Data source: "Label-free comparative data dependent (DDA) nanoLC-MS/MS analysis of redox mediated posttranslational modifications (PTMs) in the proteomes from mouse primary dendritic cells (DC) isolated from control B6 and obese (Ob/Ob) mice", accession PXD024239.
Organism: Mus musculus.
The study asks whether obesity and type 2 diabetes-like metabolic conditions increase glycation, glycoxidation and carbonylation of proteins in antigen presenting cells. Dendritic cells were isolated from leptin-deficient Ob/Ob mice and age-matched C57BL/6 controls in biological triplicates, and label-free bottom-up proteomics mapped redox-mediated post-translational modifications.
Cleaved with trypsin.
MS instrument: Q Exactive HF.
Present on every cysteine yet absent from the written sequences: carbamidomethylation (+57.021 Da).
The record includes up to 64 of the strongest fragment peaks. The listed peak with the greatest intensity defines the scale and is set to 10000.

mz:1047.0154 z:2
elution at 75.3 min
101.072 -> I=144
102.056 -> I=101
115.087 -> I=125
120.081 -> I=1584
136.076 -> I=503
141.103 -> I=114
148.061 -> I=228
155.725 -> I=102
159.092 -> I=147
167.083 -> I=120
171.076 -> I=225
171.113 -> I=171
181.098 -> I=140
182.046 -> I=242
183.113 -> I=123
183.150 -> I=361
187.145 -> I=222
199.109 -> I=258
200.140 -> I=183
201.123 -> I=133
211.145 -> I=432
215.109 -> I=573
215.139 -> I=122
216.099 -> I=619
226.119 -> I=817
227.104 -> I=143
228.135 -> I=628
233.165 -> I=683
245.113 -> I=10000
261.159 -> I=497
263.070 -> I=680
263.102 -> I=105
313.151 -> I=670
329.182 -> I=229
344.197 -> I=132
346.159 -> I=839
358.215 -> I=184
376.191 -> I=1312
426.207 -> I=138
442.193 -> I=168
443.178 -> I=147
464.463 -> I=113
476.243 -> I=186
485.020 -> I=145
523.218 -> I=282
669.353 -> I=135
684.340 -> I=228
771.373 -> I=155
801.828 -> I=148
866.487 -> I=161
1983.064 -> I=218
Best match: FLDM[Oxidation]PQSPLFTLNLNTPE
Certainty: 85%
Calculated mass: 2092.0187 Da | Precursor error: -1.2 ppm | Intensity explained: 83% | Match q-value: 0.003 | Protein: UDP-glucose:glycoprotein glucosyltransferase 1 (Uggt1, Q6P5E4) | Residues: 1061-1078 | Termini: one end was not made by the enzyme
Ion assignments:
mz,ion
101.07,imm. Q
102.06,imm. E
120.08,imm. F
148.06,y1+
171.11,int(TP-CO)
181.10,int(TP-H2O)
183.15,int(PL-CO)
187.15,int(TL-CO)
199.11,int(TP)
200.14,int(LN-CO)
211.15,int(PL)
215.14,int(TL)
216.10,int(QS)
226.12,int(PQ)
227.10,y2-H2O+
228.14,int(LN)
233.17,a2+
245.11,y2+
261.16,b2+
263.07,int(DM[Oxidation])
313.15,int(PQS)
329.18,int(TLN)
346.16,y3+
376.19,b3+
442.19,y4-H2O+
443.18,y4-NH3+
523.22,b4+